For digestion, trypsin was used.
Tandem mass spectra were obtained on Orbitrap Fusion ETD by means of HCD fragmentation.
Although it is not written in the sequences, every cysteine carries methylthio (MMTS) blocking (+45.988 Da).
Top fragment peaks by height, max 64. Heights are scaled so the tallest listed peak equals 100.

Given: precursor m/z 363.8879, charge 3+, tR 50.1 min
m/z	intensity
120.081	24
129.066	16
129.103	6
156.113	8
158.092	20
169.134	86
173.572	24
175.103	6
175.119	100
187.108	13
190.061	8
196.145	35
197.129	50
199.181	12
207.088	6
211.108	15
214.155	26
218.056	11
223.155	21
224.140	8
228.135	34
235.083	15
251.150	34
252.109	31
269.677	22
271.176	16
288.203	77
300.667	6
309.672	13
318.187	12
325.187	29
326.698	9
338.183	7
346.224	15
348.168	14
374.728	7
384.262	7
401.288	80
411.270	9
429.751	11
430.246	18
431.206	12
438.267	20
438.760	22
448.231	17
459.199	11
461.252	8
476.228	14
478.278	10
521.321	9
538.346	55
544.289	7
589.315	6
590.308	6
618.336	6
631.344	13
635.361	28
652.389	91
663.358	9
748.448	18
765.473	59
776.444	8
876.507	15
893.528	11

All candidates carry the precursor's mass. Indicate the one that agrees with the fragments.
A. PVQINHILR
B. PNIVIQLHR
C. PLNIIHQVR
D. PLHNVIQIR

Chosen: A (PVQINHILR). For the b and y ions, the match counts are 12 for A, 3 for B, 6 for C and 2 for D.

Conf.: high
Assigned peaks: 175.119 y1; 288.203 y2; 401.288 y3; 538.346 y4; 269.677 y4 2+; 652.389 y5; 326.698 y5 2+; 765.473 y6; 893.528 y7; 197.129 b2; 325.187 b3; 438.267 b4; 158.092 y1-NH3; 271.176 y2-NH3; 384.262 y3-NH3; 521.321 y4-NH3; 635.361 y5-NH3; 318.187 y5-NH3 2+; 748.448 y6-NH3; 374.728 y6-NH3 2+; 876.507 y7-NH3; 438.760 y7-NH3 2+; 169.134 a2; 223.155 internal HI-CO; 228.135 internal VQ; 251.150 internal HI; 252.109 internal NH; 478.278 internal INHI